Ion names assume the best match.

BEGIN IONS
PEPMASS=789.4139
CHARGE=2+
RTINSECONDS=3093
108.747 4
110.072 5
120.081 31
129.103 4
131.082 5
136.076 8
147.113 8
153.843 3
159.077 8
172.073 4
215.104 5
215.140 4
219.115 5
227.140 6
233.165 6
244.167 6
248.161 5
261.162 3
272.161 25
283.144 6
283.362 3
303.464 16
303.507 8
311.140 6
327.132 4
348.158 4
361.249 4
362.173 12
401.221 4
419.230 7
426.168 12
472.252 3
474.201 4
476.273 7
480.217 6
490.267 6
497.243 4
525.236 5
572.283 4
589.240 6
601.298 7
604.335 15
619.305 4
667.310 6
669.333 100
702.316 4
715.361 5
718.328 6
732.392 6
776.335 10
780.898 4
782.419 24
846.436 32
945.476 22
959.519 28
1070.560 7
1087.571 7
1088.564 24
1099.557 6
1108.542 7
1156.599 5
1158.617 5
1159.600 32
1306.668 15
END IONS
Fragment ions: 147.113 -> y1, 248.161 -> y2, 361.249 -> y3, 476.273 -> y4, 604.335 -> y6, 959.519 -> y9, 1088.564 -> y10, 1159.600 -> y11, 1306.668 -> y12, 159.077 -> b2, 272.161 -> b3, 419.230 -> b4, 490.267 -> b5, 619.305 -> b6, 732.392 -> b7, 846.436 -> b8, 129.103 -> y1-H2O, 1070.560 -> y10-H2O, 401.221 -> b4-H2O, 472.252 -> b5-H2O, 601.298 -> b6-H2O, 715.361 -> b7-NH3, 131.082 -> a2, 244.167 -> a3, 780.898 -> p-NH3²⁺, 215.140 -> internal IT, 219.115 -> internal FA, 233.165 -> internal LF-CO, 261.162 -> internal LF, 348.158 -> internal FAQ[+0.9840], 120.081 -> immonium F
Assignment: SALFAQ[+0.9840]INQGADITK
Confidence: high
Next best: -
Molecular formula: C69H112N18O24; Monoisotopic mass: 1576.8097 Da; Share of listed intensity explained: 50%; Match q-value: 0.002; Protein: Adenylyl cyclase-associated protein (capt, Q9VPX6); Location: 567-581; Organism: Drosophila melanogaster; Residues whose order the peaks leave open: S1-A2, G10-A11

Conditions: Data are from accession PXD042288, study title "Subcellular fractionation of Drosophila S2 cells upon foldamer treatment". This sample is of Drosophila melanogaster origin. Cells were separated with a subcellular protein fractionation kit with an adapted MNase step, then digested by iST with SP3. Peptides were run on nanoLC C18 with a 50-min gradient and DDA on a Q Exactive HF or Orbitrap Exploris 480. Cleaved with trypsin. Peptides were fragmented with HCD and the spectra were recorded on Q Exactive HF.